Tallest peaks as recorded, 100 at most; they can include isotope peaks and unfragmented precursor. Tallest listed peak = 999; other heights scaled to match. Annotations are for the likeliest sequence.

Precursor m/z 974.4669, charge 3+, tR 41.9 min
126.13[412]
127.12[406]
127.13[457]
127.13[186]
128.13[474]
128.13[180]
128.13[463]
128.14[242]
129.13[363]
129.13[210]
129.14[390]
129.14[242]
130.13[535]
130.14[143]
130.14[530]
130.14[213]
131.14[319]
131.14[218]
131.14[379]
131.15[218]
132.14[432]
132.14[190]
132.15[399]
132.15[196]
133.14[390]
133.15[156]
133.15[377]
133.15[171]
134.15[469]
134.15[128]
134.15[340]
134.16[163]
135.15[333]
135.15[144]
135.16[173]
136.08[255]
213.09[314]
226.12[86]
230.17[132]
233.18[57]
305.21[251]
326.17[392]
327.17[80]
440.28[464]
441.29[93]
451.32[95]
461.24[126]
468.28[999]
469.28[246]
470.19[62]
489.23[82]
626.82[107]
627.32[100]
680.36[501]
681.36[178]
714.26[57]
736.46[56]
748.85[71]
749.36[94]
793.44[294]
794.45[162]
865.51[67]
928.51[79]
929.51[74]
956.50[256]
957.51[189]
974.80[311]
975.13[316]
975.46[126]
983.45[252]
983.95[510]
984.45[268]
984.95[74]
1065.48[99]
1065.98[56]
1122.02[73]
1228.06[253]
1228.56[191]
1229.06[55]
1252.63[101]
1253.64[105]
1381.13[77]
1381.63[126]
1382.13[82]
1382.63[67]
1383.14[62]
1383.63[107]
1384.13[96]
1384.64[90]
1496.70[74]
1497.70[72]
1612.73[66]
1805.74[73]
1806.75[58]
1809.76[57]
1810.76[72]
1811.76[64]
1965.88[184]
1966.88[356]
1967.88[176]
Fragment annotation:
m/z 451.32: y1 +K[+304.2071]
m/z 736.46: y3 +RE
m/z 865.51: y4 +E
m/z 1252.63: y7 +EEE
m/z 626.82: y7++
m/z 1496.70: y9 +ED
m/z 748.85: y9++
m/z 1965.88: y13
m/z 983.45: y13++
m/z 468.28: b1 +[+304.2071]-Y
m/z 680.36: b3 +PD
m/z 793.44: b4 +L
m/z 956.50: b5 +Y
m/z 440.28: a1
m/z 928.51: a5
m/z 213.09: internal PD
m/z 226.12: internal PQ
m/z 326.17: internal PDL
m/z 470.19: internal PQED
m/z 489.23: internal PDLY
m/z 714.26: internal PQEDED
m/z 136.08: imm(Y)
m/z 305.21: cleaved tag
m/z 126.13: reporter
m/z 127.12: reporter
m/z 127.13: reporter
m/z 127.13: reporter
m/z 128.13: reporter
m/z 128.13: reporter
m/z 128.13: reporter
m/z 128.14: reporter
m/z 129.13: reporter
m/z 129.13: reporter
m/z 129.14: reporter
m/z 129.14: reporter
m/z 130.13: reporter
m/z 130.14: reporter
m/z 130.14: reporter
m/z 130.14: reporter
m/z 131.14: reporter
m/z 131.14: reporter
m/z 131.14: reporter
m/z 131.15: reporter
m/z 132.14: reporter
m/z 132.14: reporter
m/z 132.15: reporter
m/z 132.15: reporter
m/z 133.14: reporter
m/z 133.15: reporter
m/z 133.15: reporter
m/z 133.15: reporter
m/z 134.15: reporter
m/z 134.15: reporter
m/z 134.15: reporter
m/z 134.16: reporter
m/z 135.15: reporter
m/z 135.15: reporter
m/z 135.16: reporter
m/z 327.17: internal PDL M+1
m/z 441.29: a1 M+1
m/z 469.28: b1 M+1
m/z 627.32: y7++ M+1
m/z 681.36: b3 M+1
m/z 749.36: y9++ M+1
m/z 794.45: b4 M+1
m/z 929.51: a5 M+1
m/z 957.51: b5 M+1
m/z 983.95: y13++ M+1
m/z 984.45: y13++ M+2
m/z 984.95: y13++ M+3
m/z 1253.64: y7 M+1
m/z 1497.70: y9 M+1
m/z 1966.88: y13 M+1
m/z 1967.88: y13 M+2
Best candidate: [+304.2071]-YPDLYPQEDEDEEEEREK[+304.2071] 99%
Modified residues: a TMTpro tag on the N-terminus and a TMTpro tag on K18 | Elemental formula: C114[13C]14H191N25[15N]4O48 | Error: +1.4 ppm | Explained intensity: 86% | Bond coverage: 9 of 17 | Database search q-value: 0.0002 | Protein: Mitochondrial intermembrane space import and assembly protein 40 (CHCHD4, Q8N4Q1) | Protein positions: 101-118 | Neutral mass: 2920.379 Da | Residues whose order the peaks leave open: P2-D3, P6-D9, E10-D11, R16-E17

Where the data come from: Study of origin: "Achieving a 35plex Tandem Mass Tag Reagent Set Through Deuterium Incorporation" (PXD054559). organism=Homo sapiens. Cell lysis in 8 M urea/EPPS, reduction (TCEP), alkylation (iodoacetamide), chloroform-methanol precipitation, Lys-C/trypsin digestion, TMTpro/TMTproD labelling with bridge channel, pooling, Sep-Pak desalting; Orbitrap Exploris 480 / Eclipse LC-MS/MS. Experimental condition: material: cells. Digestion was done with trypsin. The peptide ions were fragmented by HCD.